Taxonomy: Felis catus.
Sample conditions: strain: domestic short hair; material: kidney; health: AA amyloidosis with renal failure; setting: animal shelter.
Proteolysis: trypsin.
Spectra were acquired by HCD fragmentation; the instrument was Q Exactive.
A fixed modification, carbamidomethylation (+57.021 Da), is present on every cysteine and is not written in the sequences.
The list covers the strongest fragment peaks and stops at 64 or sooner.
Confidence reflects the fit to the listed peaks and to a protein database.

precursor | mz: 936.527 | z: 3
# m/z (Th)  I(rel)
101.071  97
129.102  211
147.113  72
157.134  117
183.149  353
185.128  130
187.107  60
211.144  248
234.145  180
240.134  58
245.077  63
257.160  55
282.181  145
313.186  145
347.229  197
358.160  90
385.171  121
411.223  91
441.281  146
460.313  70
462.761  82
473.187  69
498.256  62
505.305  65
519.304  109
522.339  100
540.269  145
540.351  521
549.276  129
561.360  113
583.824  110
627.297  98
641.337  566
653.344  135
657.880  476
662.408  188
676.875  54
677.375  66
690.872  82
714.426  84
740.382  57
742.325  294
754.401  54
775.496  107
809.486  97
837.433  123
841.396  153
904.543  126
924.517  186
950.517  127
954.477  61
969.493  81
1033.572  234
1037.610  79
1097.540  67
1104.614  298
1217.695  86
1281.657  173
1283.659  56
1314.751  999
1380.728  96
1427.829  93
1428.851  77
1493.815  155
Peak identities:
147.113 y1 +K
234.145 y2 +S
347.229 y3 +L
460.313 y4 +I
561.360 y5 +T
662.408 y6 +T
775.496 y7 +I
904.543 y8 +E
1033.572 y9 +E
1104.614 y10 +A
1217.695 y11 +L
1314.751 y12 +P
657.880 y12^2+
1427.829 y13 +L
714.426 y13^2+
185.128 b2 +LA
313.186 b3 +Q
441.281 b4 +K
540.351 b5 +V
809.486 b8 +PTA
924.517 b9 +D
462.761 b9^2+
1037.610 b10 +L
519.304 b10^2+
583.824 b11^2+ +E
1281.657 b12 +D
641.337 b12^2+
1380.728 b13 +V
690.872 b13^2+
1493.815 b14 +L
129.102 y1-H2O
522.339 b5-H2O
157.134 a2
183.149 int LP-CO
211.144 int LP
245.077 int ED
257.160 int QK
282.181 int PLA
358.160 int DLE
385.171 int PTAD
411.223 int PLAE
473.187 int DLED
498.256 int PTADL
540.269 int PLAEE
627.297 int PTADLE
101.071 imm. Q
Shortlist:
* LAQKVPTADLEDVLPLAEEITTILSK, 99%
Calculated monoisotopic mass: 2806.5579 Da
Intensity explained: 82%
Bonds covered: 22 of 25
Protein match: Vitamin D-binding protein (GC, A0ABI7XRM3)
Protein's organism: Felis catus
Order not shown by the fragments: L1-A2, P6-A8